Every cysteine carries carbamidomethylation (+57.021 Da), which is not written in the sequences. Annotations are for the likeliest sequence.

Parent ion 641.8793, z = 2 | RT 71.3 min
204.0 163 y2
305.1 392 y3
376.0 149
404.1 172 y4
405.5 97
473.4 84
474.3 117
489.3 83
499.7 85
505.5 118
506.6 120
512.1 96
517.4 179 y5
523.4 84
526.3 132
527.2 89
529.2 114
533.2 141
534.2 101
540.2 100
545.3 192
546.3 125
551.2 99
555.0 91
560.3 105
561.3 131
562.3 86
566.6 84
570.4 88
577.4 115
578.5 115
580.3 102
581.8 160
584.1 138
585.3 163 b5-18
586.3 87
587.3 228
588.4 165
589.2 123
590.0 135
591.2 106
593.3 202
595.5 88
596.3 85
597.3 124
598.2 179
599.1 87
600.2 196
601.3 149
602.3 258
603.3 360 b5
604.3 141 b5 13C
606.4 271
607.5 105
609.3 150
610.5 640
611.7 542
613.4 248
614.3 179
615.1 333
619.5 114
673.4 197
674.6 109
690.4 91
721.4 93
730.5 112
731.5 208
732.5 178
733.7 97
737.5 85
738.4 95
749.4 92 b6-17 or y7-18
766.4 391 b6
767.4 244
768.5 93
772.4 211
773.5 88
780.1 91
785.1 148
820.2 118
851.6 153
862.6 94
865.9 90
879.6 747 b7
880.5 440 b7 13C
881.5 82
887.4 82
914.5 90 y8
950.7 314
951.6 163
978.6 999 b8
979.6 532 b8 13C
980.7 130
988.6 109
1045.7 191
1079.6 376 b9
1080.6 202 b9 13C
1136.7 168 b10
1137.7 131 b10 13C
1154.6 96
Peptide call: RVIFSYLVTGK
Estimated confidence: high
Chemical formula: C61H99N15O15 | Monoisotopic mass: 1281.7445 Da | Precursor error: -0.4 ppm | Backbone bonds with an ion: 7 of 10

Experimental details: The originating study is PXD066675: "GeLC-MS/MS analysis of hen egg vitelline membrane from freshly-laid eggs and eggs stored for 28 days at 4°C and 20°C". The sample comes from Gallus gallus. The study asks how the proteome of the hen egg vitelline membrane changes during 28 days of egg storage at 4 °C and at 20 °C. Membranes from freshly laid eggs and from stored eggs were pooled (six pools of four eggs per condition) and analysed by label-free GeLC-MS/MS in technical triplicate. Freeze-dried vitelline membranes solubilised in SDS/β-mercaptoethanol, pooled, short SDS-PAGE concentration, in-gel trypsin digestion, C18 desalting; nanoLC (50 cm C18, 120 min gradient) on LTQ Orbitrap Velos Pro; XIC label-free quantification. Recorded for this sample: strain: Lohmann Tradition laying hens; material: egg vitelline membrane; time: 28 days storage; treatment: storage at 4 °C. Peptides were produced with trypsin as the protease. The instrument used was LTQ Orbitrap Velos. The fragment scans are low resolution (about ±0.5 m/z).